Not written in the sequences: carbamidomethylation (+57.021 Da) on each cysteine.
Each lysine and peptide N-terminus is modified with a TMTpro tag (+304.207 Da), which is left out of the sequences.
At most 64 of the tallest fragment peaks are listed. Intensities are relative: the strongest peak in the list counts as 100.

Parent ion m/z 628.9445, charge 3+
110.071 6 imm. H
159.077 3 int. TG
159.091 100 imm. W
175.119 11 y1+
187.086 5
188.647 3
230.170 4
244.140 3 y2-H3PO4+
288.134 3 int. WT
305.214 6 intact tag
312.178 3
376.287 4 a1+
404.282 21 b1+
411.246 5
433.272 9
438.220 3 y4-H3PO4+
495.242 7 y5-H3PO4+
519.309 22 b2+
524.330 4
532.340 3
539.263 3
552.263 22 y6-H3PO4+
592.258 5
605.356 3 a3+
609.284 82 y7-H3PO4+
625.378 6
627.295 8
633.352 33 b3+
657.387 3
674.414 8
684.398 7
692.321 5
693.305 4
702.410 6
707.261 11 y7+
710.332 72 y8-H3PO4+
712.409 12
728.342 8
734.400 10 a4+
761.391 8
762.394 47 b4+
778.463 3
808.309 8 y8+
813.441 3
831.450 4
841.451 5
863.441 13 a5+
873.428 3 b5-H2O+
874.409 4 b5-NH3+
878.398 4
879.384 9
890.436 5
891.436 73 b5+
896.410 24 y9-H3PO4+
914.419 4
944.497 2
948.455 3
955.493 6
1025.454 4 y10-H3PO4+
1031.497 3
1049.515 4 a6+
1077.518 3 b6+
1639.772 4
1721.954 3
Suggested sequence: VDNEEWTGGGGHS(+79.97)R - 0.99
Molecular formula: C69[13C]7H115N22[15N]2O30P
Theoretical neutral mass: 1883.8124 Da
Precursor mass error: -0.4 ppm
Intensity explained: 78%
Source protein: Secretogranin-1 (Chgb, O35314)
Location: 117-130
Species: Rattus norvegicus

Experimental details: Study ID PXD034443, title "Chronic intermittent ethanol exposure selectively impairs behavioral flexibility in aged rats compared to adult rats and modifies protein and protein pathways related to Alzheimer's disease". The specimen is from Rattus norvegicus. Experimental condition: material: hippocampus; time: aged (70 weeks old at start); extract: phosphopeptide enrichment; tmt mix: ethanol gavage and water gavage rats; fraction: 4. Proteolysis: trypsin. Instrument = Q Exactive HF.